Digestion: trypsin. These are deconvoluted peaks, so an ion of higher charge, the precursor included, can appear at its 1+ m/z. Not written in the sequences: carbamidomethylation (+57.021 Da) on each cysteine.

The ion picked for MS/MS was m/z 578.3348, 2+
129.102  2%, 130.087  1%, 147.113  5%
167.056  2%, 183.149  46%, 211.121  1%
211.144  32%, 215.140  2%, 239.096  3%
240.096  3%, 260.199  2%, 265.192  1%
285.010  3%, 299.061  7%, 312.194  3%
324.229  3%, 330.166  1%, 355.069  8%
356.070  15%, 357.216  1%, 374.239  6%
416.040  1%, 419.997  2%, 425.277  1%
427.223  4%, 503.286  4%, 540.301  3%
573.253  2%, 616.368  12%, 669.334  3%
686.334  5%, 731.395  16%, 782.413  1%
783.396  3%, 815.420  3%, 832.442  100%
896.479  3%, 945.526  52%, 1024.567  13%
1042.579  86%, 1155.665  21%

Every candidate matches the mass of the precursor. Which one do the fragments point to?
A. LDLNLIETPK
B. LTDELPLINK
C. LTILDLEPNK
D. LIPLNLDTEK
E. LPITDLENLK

Best fit: E

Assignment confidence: 99%
Marked peaks:
147.113	y1 +K
260.199	y2 +L
374.239	y3 +N
503.286	y4 +E
616.368	y5 +L
731.395	y6 +D
832.442	y7 +T
945.526	y8 +I
1042.579	y9 +P
211.144	b2 +LP
324.229	b3 +I
425.277	b4 +T
540.301	b5 +D
896.479	b8 +LEN
129.102	y1-H2O
130.087	y1-NH3
357.216	y3-NH3
815.420	y7-NH3
1024.567	y9-H2O
183.149	a2
1155.665	parent
215.140	int(IT)
312.194	int(PIT)
330.166	int(ITD)
427.223	int(PITD)